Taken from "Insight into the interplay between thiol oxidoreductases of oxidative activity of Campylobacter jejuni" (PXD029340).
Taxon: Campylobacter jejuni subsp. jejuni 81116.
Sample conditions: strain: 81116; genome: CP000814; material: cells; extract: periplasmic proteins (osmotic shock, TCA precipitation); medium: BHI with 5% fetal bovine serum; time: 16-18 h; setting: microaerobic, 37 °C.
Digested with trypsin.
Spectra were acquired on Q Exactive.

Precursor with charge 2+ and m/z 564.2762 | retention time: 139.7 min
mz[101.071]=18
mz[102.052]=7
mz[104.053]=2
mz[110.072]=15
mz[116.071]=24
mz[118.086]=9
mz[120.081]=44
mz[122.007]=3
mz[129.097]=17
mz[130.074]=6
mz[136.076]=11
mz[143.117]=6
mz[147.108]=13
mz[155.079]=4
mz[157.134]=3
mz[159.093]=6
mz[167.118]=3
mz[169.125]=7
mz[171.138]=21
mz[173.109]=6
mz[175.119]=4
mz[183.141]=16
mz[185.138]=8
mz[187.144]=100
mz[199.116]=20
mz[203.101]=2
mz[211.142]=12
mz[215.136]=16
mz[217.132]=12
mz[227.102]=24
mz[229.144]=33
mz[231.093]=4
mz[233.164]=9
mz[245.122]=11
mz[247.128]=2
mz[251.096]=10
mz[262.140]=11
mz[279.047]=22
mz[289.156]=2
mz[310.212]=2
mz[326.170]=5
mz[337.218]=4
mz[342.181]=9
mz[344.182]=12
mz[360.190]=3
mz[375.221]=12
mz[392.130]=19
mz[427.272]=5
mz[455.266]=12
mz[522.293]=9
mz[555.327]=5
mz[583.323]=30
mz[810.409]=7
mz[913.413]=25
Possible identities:
1) TIC[Methylthio]ELFLDK, probability 90%
Explained intensity: 34%
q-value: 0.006
Interpreted peaks: [(120.08, "imm(F)"), (187.14, "a2"), (215.14, "b2"), (262.14, "y2"), (375.22, "y3"), (392.13, "int. IC[Methylthio]E"), (522.29, "y4"), (913.41, "y7")]